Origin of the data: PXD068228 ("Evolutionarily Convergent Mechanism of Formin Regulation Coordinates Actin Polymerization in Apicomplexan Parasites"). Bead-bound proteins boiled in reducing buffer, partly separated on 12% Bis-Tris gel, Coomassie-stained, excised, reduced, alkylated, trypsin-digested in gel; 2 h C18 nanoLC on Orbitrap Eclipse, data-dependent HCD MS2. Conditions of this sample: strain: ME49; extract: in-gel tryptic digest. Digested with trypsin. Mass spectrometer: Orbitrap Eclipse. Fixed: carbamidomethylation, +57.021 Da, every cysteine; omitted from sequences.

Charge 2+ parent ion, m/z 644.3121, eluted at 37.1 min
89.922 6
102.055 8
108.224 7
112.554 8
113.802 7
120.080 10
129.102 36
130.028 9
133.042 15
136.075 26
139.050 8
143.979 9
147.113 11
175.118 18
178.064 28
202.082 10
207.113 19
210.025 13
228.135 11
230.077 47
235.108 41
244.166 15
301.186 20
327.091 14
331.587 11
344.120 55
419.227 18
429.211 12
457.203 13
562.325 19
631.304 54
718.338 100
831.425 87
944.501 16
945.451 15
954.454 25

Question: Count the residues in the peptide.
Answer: It contains 13 residues.

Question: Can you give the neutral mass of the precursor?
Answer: (m/z − 1.00728) × 2 = 1286.610 Da.

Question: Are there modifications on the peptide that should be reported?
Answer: No, none.

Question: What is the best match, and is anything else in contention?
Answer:
  DNNLLSPDGASGK (very strong, 99%)

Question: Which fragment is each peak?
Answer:
129.102 y1-H2O
147.113 y1
202.082 a2
228.135 internal-NL
230.077 b2
327.091 b3-NH3
344.120 b3
419.227 y5
429.211 a4
457.203 b4
631.304 y7
718.338 y8
831.425 y9
944.501 y10

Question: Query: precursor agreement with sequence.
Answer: The m/z calculates to 644.3124, so the error is -0.5 ppm.